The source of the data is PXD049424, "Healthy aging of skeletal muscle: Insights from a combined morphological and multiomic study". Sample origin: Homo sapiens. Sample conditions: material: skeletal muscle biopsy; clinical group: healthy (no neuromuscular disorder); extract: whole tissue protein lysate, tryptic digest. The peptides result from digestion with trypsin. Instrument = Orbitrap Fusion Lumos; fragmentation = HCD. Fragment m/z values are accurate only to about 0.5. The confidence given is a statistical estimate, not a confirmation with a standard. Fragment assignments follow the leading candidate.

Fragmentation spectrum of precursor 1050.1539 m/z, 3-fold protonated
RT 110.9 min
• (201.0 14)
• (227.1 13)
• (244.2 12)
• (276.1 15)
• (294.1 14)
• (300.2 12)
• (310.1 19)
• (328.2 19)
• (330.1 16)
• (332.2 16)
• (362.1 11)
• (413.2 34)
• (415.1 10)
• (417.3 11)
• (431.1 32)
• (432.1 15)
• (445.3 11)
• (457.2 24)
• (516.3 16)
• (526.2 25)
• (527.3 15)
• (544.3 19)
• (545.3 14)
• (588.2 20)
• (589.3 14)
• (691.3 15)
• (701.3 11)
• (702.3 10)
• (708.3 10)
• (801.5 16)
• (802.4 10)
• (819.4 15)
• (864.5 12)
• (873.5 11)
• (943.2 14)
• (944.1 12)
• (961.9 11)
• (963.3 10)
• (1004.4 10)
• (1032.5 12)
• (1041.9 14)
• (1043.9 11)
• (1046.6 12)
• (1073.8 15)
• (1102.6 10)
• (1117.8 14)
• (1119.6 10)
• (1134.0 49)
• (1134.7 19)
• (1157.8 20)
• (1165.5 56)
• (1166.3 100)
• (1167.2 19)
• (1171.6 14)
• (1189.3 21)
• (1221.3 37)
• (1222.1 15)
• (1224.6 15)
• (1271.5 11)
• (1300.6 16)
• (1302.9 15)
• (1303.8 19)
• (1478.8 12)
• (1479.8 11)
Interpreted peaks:
y21 2+: 1165.5
b4-H2O: 413.2
b4: 431.1
b5-H2O: 526.2
b22 2+: 1189.3
b5: 544.3
b3: 330.1
a5: 516.3
b7: 819.4
b6: 691.3
y19 2+: 1073.8
y2-H2O: 276.1
y2: 294.1
b2: 201.0
y7: 873.5
Sequence: CPETLFQPSFIGMESAGIHETTYN[+0.9840]SIM[+15.9949]K
Confidence: 80%
Also possible: CPETLFQPSFIGM[+15.9949]ESAGIHETTYN[+0.9840]SIMK (5%)
These differ only in where the modification sits.
Observed mass: 3147.440 Da